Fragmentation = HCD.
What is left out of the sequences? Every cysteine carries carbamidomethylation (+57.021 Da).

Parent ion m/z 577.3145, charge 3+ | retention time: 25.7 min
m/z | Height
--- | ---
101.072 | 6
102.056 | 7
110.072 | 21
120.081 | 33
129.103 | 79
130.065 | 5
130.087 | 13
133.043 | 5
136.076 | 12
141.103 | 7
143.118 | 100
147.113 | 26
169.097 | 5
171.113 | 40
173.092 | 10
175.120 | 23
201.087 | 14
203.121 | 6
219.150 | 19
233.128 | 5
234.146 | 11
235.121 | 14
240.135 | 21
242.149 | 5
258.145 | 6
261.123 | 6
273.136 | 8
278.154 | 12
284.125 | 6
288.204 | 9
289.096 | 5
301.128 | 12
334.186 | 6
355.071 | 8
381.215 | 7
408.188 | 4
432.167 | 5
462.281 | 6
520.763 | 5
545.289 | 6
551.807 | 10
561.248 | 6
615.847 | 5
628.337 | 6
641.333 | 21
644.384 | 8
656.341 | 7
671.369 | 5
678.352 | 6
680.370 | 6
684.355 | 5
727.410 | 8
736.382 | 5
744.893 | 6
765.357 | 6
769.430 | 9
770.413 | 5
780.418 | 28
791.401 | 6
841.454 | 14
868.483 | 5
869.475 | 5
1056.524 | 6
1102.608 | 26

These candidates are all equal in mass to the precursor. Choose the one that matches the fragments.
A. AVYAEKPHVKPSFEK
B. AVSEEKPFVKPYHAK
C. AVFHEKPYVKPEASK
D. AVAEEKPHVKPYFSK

Option D. The number of matched b and y ions is 3 for A, 4 for B, 4 for C and 15 for D.

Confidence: 0.99
Identified fragments: {"y1": 147.113, "y2": 234.146, "y3": 381.215, "y5": 641.333, "y6": 769.430, "y7": 868.483, "y9": 1102.608, "y9++": 551.807, "y10++": 615.847, "y11++": 680.370, "y12++": 744.893, "y13++": 780.418, "b2": 171.113, "b3": 242.149, "b6": 628.337, "y1-H2O": 129.103, "y1-NH3": 130.087, "y11-H2O++": 671.369, "y12-NH3++": 736.382, "a2": 143.118, "int AE-CO": 173.092, "int AE": 201.087, "int PY-CO": 233.128, "int PH": 235.121, "int EK-H2O": 240.135, "int EK": 258.145, "int PY": 261.123, "int PHV": 334.186, "int KPHV": 462.281, "imm. E": 102.056, "imm. H": 110.072, "imm. F": 120.081, "imm. Y": 136.076}